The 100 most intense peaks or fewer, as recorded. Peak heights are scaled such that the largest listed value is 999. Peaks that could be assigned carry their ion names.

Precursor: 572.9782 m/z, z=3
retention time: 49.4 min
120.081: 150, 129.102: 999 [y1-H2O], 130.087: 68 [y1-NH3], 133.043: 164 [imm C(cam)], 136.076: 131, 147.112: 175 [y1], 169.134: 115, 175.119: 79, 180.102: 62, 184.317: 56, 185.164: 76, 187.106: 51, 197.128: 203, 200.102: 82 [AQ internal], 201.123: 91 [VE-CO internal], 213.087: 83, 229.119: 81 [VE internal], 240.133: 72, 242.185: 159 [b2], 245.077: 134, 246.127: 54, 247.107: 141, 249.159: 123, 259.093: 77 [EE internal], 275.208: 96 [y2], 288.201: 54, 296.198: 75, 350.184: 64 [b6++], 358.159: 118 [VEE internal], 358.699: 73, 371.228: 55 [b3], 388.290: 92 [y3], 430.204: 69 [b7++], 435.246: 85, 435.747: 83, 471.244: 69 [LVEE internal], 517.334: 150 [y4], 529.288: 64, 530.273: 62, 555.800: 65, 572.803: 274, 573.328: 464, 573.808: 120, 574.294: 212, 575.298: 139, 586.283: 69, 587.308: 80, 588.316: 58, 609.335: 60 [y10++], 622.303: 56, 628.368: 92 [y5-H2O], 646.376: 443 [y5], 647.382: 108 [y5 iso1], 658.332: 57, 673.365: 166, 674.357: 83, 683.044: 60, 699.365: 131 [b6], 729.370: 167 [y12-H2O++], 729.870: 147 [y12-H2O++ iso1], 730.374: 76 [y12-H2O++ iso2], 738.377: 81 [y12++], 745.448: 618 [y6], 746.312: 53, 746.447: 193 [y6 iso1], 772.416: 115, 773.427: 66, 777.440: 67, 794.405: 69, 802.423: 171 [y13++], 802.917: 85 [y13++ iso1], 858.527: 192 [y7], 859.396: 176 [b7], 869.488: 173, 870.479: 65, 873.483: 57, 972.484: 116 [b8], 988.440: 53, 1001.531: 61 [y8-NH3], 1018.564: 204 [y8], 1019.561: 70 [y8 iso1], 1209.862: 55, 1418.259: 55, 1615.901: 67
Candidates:
- IKEEAQC(cam)LVEELKK: 0.99
Molecular formula: C74H129N19O25S | Theoretical neutral mass: 1715.9128 Da | Precursor mass error: -0.0 ppm | Cleavages seen: 12 of 13

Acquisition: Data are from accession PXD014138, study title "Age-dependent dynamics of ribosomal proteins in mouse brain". Organism: Mus musculus. Recorded for this sample: strain: CD-1 IGS. The digestion used trypsin. Spectra were acquired on Orbitrap Fusion.